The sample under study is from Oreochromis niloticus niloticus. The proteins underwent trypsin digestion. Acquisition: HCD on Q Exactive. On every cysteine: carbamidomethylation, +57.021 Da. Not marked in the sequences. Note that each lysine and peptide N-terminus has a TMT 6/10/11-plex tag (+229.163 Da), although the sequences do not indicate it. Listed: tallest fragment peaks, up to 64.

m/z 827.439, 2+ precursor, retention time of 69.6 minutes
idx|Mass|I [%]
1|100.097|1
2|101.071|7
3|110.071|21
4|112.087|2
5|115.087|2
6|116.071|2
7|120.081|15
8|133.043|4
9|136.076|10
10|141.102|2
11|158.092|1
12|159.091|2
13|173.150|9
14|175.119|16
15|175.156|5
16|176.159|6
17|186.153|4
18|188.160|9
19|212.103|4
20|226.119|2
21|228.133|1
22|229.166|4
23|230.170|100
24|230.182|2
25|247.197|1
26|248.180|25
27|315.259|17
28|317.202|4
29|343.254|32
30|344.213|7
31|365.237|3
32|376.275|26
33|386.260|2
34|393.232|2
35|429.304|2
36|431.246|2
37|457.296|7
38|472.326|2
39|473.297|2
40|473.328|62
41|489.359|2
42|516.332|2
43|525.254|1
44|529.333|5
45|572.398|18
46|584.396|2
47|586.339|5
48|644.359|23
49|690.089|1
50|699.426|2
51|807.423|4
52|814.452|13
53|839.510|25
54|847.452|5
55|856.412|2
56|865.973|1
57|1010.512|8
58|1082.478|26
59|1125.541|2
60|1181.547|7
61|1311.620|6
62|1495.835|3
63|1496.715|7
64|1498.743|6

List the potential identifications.
* LWDYCDVPK | high, 99%

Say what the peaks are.
133.043 -> Imm-C(cam); 136.076 -> Imm-Y; 159.091 -> Imm-W; 230.170 -> cleaved tag; 315.259 -> a1+; 343.254 -> b1+; 344.213 -> y4++; 376.275 -> y1+; 473.328 -> y2+; 529.333 -> b2+; 572.398 -> y3+; 644.359 -> b3+; 807.423 -> b4+; 847.452 -> y5+; 1010.512 -> y6+; 1082.478 -> b6+; 1125.541 -> y7+; 1181.547 -> b7+; 1311.620 -> y8+